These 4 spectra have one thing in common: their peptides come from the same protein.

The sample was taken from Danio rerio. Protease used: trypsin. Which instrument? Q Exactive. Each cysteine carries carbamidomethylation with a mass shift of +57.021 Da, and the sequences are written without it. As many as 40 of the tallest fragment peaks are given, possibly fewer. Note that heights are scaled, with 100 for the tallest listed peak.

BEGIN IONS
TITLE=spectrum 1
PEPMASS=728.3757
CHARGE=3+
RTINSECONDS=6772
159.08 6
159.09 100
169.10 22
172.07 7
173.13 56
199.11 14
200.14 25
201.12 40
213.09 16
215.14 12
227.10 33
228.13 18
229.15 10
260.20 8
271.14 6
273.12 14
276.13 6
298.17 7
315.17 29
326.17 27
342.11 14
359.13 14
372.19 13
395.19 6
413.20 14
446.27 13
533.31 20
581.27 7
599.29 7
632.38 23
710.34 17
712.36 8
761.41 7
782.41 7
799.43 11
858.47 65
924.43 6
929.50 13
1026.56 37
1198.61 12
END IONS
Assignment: SLNLTGNVWGDPAPEVSWIK
Assignment confidence: 0.99
Close rivals: none
Ion assignments: 159.09 -> imm(W) | 169.10 -> int(PA) | 172.07 -> int(GN) | 173.13 -> a2 | 199.11 -> int(PE-CO) | 200.14 -> int(LN-CO) | 201.12 -> b2 | 213.09 -> int(DP) | 215.14 -> int(LT) | 227.10 -> int(PE) | 228.13 -> int(LN) | 260.20 -> y2 | 271.14 -> int(GNV) | 273.12 -> int(TGN) | 315.17 -> b3 | 326.17 -> int(PEV) | 359.13 -> int(WGD) | 372.19 -> int(TGNV) | 395.19 -> int(PAPE) | 413.20 -> int(PEVS) | 446.27 -> y3 | 533.31 -> y4 | 632.38 -> y5 | 712.36 -> int(PEVSWI) | 761.41 -> y6 | 782.41 -> b8-NH3 | 799.43 -> b8 | 858.47 -> y7 | 929.50 -> y8 | 1026.56 -> y9 | 1198.61 -> y11

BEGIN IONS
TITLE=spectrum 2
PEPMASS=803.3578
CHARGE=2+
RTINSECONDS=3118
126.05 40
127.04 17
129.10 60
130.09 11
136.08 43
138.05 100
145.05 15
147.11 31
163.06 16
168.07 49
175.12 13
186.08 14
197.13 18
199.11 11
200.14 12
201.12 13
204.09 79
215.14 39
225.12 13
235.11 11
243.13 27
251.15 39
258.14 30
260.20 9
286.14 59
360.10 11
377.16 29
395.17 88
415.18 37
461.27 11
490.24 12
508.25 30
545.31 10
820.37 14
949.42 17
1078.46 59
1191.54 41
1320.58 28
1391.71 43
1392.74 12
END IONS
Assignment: DGIEIEEDDEDAKK
Assignment confidence: 0.99
Close rivals: none
Ion assignments: 129.10 -> y1-H2O | 130.09 -> y1-NH3 | 147.11 -> y1 | 258.14 -> a3 | 286.14 -> b3 | 360.10 -> int(EDD) | 415.18 -> b4 | 461.27 -> y4 | 820.37 -> y7 | 949.42 -> y8 | 1078.46 -> y9 | 1191.54 -> y10 | 1320.58 -> y11

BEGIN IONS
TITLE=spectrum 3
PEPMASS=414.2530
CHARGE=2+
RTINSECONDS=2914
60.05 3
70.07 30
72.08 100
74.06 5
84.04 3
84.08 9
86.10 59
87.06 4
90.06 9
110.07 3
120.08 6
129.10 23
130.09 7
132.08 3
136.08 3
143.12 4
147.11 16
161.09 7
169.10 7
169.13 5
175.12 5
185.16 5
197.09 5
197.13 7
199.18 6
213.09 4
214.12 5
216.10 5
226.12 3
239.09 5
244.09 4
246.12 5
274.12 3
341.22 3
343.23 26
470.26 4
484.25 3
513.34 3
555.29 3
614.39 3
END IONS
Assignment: VNTGIPVK
Assignment confidence: 0.90
Close rivals: none
Ion assignments: 70.07 -> imm(P) | 72.08 -> imm(V) | 74.06 -> imm(T) | 84.08 -> imm(K-NH3) | 86.10 -> imm(L/I) | 87.06 -> imm(N) | 129.10 -> y1-H2O | 130.09 -> y1-NH3 | 147.11 -> y1 | 169.13 -> int(PV-CO) | 197.09 -> b2-NH3 | 197.13 -> int(PV) | 214.12 -> b2 | 216.10 -> int(NT) | 343.23 -> y3 | 513.34 -> y5 | 614.39 -> y6

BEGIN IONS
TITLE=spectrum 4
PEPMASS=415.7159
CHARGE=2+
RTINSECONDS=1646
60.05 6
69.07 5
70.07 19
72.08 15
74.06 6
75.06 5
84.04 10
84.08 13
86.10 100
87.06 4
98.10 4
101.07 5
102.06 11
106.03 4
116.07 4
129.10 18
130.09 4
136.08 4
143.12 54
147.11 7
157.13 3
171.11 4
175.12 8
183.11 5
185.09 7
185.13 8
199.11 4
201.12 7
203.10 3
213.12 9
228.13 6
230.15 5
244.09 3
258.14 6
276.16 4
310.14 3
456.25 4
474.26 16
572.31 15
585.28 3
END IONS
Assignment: INEPTEK
Assignment confidence: 0.98
Close rivals: none
Ion assignments: 70.07 -> imm(P) | 74.06 -> imm(T) | 84.04 -> imm(E-H2O) | 84.08 -> imm(K-NH3) | 86.10 -> imm(L/I) | 87.06 -> imm(N) | 102.06 -> imm(E) | 129.10 -> y1-H2O | 130.09 -> y1-NH3 | 147.11 -> y1 | 171.11 -> int(PT-CO) | 199.11 -> int(PT) | 228.13 -> b2 | 244.09 -> int(NE) | 258.14 -> y2-H2O | 276.16 -> y2 | 456.25 -> y4-H2O | 474.26 -> y4 | 585.28 -> y5-H2O

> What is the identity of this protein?
Myomesin 1A (skelemin) (myom1a, A0A8M1NUG4).

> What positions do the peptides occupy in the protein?
VNTGIPVK (566-573), DGIEIEEDDEDAKK (1175-1188), INEPTEK (1327-1333), SLNLTGNVWGDPAPEVSWIK (1398-1417).

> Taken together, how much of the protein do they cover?
3% of the sequence (49 out of 1483 residues).